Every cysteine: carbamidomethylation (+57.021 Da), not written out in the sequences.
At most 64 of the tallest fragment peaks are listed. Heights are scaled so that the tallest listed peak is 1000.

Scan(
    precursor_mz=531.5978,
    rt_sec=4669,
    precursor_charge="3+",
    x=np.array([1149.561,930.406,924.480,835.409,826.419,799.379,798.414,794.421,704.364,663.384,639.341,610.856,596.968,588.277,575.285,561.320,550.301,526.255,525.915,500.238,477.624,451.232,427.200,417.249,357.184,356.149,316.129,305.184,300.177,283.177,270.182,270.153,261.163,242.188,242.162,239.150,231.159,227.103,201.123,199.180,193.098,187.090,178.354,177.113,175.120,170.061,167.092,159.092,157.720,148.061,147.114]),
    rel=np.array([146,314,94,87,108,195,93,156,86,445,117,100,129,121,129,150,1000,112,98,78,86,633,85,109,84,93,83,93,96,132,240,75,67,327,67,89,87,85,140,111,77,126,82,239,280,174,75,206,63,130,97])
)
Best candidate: WEKPEEMIVFER, probability 0.99
PTMs: none
Calculated mass: 1591.7705 Da
Explained intensity: 48%
Cleavages seen: 7 of 11
Neutral mass: 1591.772 Da
Order taken from the database: W1-E2, P4-E6, F10-E11
Fragment annotation:
159.092 → Imm-W
175.120 → y1
227.103 → internal PE
316.129 → b2
427.200 → b3-NH3
451.232 → y3
525.915 → p-NH3^3
526.255 → p-NH3^3+i
550.301 → y4
575.285 → y9^2
639.341 → y10^2
663.384 → y5
794.421 → y6
930.406 → b7
1149.561 → y9

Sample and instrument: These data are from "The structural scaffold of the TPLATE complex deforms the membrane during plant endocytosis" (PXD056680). Origin (species): Arabidopsis thaliana. The peptides come from proteins digested with trypsin.